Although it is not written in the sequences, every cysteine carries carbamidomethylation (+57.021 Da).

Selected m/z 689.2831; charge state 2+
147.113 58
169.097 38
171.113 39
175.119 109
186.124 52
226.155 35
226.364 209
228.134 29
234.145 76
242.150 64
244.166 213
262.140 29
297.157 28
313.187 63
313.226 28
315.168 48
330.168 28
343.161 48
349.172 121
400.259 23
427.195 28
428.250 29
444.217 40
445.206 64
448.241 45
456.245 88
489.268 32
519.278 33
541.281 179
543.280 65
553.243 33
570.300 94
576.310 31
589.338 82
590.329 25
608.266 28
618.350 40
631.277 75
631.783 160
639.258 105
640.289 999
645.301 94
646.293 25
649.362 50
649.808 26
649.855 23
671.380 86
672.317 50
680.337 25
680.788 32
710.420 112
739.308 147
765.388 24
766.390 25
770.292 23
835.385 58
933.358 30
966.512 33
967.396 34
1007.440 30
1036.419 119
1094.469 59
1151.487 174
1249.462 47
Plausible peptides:
* KGSGDYMPMS[Phospho]PK (99%)
Modified residues: phosphorylation on S10 | Calculated mass: 1376.5506 Da | Precursor mass error: +0.8 ppm | Bond coverage: 8 of 11 | Protein: Insulin receptor substrate 1 (IRS1, P35568) | Protein positions: 627-638 | Species: Homo sapiens
Explained peaks: 147.11 -> y1 | 169.10 -> b2-NH3 | 186.12 -> b2 | 226.16 -> y2-H2O | 244.17 -> y2 | 313.19 -> y3-H3PO4 | 427.20 -> b5-H2O | 445.21 -> b5 | 541.28 -> y5-H3PO4 | 608.27 -> b6 | 639.26 -> y5 | 640.29 -> parent-H3PO4^2 | 672.32 -> y6-H3PO4 | 739.31 -> b7 | 770.29 -> y6 | 835.39 -> y7-H3PO4 | 933.36 -> y7 | 967.40 -> b9 | 1007.44 -> y9-H3PO4 | 1036.42 -> b10-H3PO4 | 1094.47 -> y10-H3PO4 | 1151.49 -> y11-H3PO4 | 1249.46 -> y11

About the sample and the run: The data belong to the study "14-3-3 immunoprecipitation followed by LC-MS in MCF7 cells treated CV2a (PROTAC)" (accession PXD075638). Organism(s): Homo sapiens. Pan-14-3-3 antibody immunoprecipitation from 1 mg lysate on protein A/G magnetic beads, on-bead trypsin digestion, C18 desalting; nanoLC C18 50 cm, 68 min gradient, Orbitrap Exploris 480, DDA HCD positive mode. Sample details: strain: MCF7; material: cells; extract: pan-14-3-3 immunoprecipitation. The digest was prepared with trypsin. Fragmentation by HCD; spectra measured on Orbitrap Exploris 480.